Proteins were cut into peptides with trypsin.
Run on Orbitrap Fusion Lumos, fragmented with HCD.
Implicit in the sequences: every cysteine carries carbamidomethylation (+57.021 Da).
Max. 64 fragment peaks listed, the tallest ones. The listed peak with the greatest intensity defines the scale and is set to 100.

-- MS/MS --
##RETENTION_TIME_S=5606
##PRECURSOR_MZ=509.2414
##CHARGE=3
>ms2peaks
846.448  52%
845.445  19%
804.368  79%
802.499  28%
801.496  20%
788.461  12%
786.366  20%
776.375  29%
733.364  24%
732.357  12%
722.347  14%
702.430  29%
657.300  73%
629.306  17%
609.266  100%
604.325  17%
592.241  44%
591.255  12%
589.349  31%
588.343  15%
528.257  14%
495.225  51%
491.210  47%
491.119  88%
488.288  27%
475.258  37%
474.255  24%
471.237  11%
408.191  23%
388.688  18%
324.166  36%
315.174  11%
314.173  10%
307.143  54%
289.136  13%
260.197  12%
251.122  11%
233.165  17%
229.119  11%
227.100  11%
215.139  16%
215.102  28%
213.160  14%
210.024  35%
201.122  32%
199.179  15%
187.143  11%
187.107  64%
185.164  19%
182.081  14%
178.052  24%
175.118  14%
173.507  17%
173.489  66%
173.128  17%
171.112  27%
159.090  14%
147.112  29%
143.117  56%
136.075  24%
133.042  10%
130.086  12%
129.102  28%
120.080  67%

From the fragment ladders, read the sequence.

The precursor's neutral mass is 1524.702 Da, given m/z 509.2414 and charge 3+.

The y-ion series, read from the C-terminus, with a start of 19.018 (water plus a proton):
y1 147.112: +128.094 = K
y2 307.143: +160.031 = C(+57.02)
y3 408.191: +101.048 = T
y4 495.225: +87.034 = S
y5 609.266: +114.041 = N
y6 722.347: +113.081 = L/I
Gap from the last y ion to MH+: 803.36 = an unread stretch

b series | from N-terminus | start H+ (1.007):
b2 187.107: +186.100 = a gap (could be S + V, in either order)
b3 324.166: +137.059 = H
b4 471.237: +147.071 = F
b5 528.257: +57.020 = G
b6 657.300: +129.043 = E
b7 804.368: +147.068 = F

Partial sequence: [gap 186.100]HFGEFLNSTCK. Leu and Ile weigh the same, so both are written L.

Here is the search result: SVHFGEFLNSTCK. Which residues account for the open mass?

- SV: calculated 186.100, observed 186.100
Calculated mass 1524.703 Da; observed 1524.702 Da.

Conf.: confident
Ions assigned: y5 (609.266) | b7 (804.368) | b6 (657.300) | F immonium (120.080) | b2 (187.107) | y2 (307.143) | y4 (495.225) | y5-NH3 (592.241) | b3 (324.166) | y1 (147.112) | a7 (776.375) | y1-H2O (129.102) | y3 (408.191) | b7-H2O (786.366) | a6 (629.306) | b5 (528.257) | y6 (722.347) | y5-H2O (591.255) | y1-NH3 (130.086) | b4 (471.237) | C(cam) immonium (133.042)